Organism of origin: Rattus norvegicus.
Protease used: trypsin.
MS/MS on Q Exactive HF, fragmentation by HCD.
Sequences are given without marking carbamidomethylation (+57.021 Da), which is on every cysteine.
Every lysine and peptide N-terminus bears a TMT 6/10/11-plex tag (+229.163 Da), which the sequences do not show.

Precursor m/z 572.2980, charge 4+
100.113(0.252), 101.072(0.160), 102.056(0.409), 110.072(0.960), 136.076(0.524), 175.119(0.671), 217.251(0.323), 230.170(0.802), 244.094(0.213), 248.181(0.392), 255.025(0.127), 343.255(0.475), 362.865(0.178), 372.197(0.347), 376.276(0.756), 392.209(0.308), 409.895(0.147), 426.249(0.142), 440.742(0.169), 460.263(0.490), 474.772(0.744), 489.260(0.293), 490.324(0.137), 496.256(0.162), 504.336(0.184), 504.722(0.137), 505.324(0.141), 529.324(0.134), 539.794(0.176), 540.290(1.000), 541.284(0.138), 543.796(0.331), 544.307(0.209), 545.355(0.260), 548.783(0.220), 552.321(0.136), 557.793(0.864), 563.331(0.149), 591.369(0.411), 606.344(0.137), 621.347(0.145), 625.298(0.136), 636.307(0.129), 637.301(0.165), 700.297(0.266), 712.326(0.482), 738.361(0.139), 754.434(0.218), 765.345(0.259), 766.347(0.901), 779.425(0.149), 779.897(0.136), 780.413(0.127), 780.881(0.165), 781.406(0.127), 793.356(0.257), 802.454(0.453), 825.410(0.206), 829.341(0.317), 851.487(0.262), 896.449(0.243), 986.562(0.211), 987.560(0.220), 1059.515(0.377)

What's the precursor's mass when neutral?
Mass (neutral) 2285.163 Da, computed as (m/z − 1.00728) × 4.

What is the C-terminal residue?
Residue: arginine (R).

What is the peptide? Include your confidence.
RHEMPPHIYAISESAYR - 99%

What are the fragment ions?
102.056 imm. E, 110.072 imm. H, 136.076 imm. Y, 175.119 y1, 230.170 intact tag, 372.197 b7+++, 392.209 b4++, 409.895 b8+++, 440.742 b5++, 489.260 b6++, 496.256 y4, 505.324 b2-H2O, 548.783 b7-H2O++, 557.793 b7++, 625.298 y5, 712.326 y6, 779.425 b11-NH3++, 825.410 y7, 896.449 y8, 1059.515 y9

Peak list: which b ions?
b4, b5, b6, b7 and b8.

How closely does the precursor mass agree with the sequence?
Error +2.2 ppm vs. calculated m/z 572.2967.